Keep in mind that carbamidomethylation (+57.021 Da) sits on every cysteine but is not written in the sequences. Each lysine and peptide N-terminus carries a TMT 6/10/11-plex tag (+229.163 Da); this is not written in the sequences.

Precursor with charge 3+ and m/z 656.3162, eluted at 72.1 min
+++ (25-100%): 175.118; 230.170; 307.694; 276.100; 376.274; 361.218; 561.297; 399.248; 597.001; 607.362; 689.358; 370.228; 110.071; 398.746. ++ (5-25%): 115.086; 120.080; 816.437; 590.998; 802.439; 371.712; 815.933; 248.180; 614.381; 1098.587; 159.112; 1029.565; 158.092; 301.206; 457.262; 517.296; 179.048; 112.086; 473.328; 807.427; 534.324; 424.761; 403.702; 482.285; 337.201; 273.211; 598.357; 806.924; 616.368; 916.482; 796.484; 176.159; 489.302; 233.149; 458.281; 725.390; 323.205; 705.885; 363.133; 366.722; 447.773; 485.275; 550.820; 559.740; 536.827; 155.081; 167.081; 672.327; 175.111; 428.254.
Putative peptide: AS[Phospho]FRS[Phospho]LNLQAESVR (confidence 99%)
Mods: phosphorylation on S2 and phosphorylation on S5
Chemical formula: C75[13C]4H134N23[15N]O30P2
Theoretical neutral mass: 1965.9277 Da
Error: -0.5 ppm
Explained intensity: 38%
Protein match: Tyrosine-protein phosphatase non-receptor type 13 (PTPN13, Q12923)
Location: 886-899
Protein's organism: Homo sapiens
Order not shown by the fragments: S2-S5, A10-E11, S12-V13
Identified fragments: 175.118 y1, 230.170 tag ion, 361.218 y3, 561.297 y5, 689.358 y6, 370.228 b2-H3PO4, 120.080 immonium F, 802.439 y7, 1098.587 y10-H3PO4, 1029.565 y9, 158.092 y1-NH3, 301.206 b1, 517.296 b3-H3PO4, 112.086 immonium R-NH3, 337.201 b4-H3PO4²⁺, 273.211 a1, 916.482 y8, 672.327 y6-NH3

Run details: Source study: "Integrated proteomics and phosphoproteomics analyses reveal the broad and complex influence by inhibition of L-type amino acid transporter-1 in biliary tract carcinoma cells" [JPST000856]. Taxon: Homo sapiens. Experimental condition: strain: KKU-100; material: biliary tract cancer cells; extract: IMAC phosphopeptide enrichment. The enzyme used for digestion was trypsin. The mass spectrometer was Q Exactive.